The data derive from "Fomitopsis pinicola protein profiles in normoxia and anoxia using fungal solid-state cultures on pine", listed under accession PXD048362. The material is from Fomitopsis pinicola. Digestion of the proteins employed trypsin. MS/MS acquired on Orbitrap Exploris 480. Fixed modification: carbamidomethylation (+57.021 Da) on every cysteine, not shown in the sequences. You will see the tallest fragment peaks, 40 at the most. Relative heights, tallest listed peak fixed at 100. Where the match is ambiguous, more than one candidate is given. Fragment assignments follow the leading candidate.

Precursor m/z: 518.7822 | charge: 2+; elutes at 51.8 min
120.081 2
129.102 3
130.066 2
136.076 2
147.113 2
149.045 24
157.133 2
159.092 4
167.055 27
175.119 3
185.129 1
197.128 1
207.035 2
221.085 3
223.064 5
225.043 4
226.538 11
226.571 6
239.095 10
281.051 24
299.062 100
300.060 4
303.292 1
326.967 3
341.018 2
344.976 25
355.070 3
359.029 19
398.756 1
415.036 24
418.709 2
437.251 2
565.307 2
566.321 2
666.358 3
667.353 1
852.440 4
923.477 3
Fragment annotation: 136.08 [Imm-Y], 157.13 [a2], 159.09 [Imm-W], 175.12 [y1], 185.13 [b2], 437.25 [y3], 565.31 [y4], 666.36 [y5], 852.44 [y6], 923.48 [y7]
Best candidate: IAWTQVYR (90%)
Elemental formula: C49H73N13O12; Theoretical neutral mass: 1035.5502 Da; Intensity explained: 8%; Bond coverage: 6 of 7; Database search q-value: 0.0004; Neutral mass: 1035.550 Da; Stretches of unproven order: V6-Y7